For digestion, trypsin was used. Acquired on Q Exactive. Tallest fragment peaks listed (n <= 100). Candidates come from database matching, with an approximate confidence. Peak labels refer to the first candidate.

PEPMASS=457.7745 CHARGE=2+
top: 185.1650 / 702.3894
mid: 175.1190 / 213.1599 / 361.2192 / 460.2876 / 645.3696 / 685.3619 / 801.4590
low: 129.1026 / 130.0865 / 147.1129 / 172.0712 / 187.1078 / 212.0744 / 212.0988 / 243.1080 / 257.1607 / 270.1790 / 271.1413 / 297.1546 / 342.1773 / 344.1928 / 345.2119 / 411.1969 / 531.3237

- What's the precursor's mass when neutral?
  913.534 Da, which is the difference m/z − 1.00728 multiplied by 2.

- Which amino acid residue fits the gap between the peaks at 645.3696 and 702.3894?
  Observed 57.0198, residue mass 57.0215, matched to glycine (G).

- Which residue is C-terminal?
  Arginine (R).

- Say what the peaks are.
  y1 +R: 175.1190
y3 +SV: 361.2192
y4 +V: 460.2876
y5 +A: 531.3237
y6 +N: 645.3696
y7 +G: 702.3894
y8 +V: 801.4590
b2 +LV: 213.1599
b3 +G: 270.1790
y2-NH3: 257.1607
y3-NH3: 344.1928
y7-NH3: 685.3619
a2: 185.1650
internal GN: 172.0712
internal VS: 187.1078
internal GNA: 243.1080
internal VGN: 271.1413
internal VGNA: 342.1773

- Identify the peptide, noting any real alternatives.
  LVGNAVSVR
Confidence: 99%

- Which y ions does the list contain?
  y1, y3, y4, y5, y6, y7 and y8.

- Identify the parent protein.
  Type II methyltransferase M2.BsuMI (ydiP, O34680), residues 275 to 283.

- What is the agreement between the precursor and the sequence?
  The calculated m/z is 457.7745, so the error is -0.1 ppm.